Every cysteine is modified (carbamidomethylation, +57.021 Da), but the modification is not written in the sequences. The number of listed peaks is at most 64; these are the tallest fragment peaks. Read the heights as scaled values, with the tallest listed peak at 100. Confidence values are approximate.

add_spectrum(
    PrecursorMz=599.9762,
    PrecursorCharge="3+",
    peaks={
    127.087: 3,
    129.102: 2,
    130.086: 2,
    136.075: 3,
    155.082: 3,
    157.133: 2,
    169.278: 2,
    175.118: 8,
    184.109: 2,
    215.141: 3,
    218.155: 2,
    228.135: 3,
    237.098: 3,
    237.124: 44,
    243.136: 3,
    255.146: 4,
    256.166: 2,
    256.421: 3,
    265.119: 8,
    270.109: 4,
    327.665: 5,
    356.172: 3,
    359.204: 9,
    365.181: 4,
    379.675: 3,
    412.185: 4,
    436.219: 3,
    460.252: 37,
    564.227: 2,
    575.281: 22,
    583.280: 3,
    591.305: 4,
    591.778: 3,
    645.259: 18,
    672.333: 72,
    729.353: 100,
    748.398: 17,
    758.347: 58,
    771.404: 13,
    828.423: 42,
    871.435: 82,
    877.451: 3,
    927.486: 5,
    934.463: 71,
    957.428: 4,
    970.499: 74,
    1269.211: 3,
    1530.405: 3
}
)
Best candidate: YAAEH[Oxidation]GIIVVGPDTSPR (moderate)
Ions assigned: 175.118 y1 | 359.204 y3 | 460.252 y4 | 575.281 y5 | 672.333 y6 | 729.353 y7 | 365.181 y7²⁺ | 828.423 y8 | 927.486 y9 | 645.259 b6 | 758.347 b7 | 379.675 b7²⁺ | 871.435 b8 | 436.219 b8²⁺ | 970.499 b9 | 255.146 y2-NH3 | 327.665 y6-H2O²⁺ | 356.172 y7-H2O²⁺ | 127.087 internal GP-CO | 155.082 internal GP | 256.166 internal VVG | 270.109 internal GPD | 136.075 imm Y

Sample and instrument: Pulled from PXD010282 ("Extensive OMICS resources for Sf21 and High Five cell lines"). Species in the dataset: Spodoptera frugiperda and Trichoplusia ni. Conditions of this sample: strain: High Five; material: cells; extract: tryptic peptides, high pH reversed-phase prefractionated; method: MaxQuant Andromeda peak list, HCD FTMS. Protein digestion was performed with trypsin. The peak lists were processed by MaxQuant, which moves fragments of known charge to their 1+ m/z.